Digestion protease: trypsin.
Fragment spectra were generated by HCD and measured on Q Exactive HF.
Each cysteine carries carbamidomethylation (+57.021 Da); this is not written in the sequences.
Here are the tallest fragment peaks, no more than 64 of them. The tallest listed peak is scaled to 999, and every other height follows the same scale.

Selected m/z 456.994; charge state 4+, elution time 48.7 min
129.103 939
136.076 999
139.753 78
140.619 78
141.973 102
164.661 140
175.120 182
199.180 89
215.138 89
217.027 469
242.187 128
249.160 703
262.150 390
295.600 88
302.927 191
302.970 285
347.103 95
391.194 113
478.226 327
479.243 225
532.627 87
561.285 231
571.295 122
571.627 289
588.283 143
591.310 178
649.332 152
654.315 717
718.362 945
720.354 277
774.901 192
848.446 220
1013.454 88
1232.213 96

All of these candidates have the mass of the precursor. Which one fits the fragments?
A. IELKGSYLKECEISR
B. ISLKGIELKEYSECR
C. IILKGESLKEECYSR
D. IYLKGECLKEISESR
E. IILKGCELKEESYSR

IYLKGECLKEISESR, labeled D.

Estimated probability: 99%
Fragment annotation: {"136.076": "Y immonium", "175.120": "y1", "242.187": "int(LK)", "249.160": "a2", "262.150": "y2", "347.103": "int(GEC)", "391.194": "y3", "478.226": "y4", "479.243": "y12³⁺", "561.285": "y9²⁺", "571.295": "y14³⁺", "591.310": "y5", "654.315": "y11²⁺", "718.362": "y12²⁺", "720.354": "y6", "774.901": "y13²⁺", "848.446": "y7"}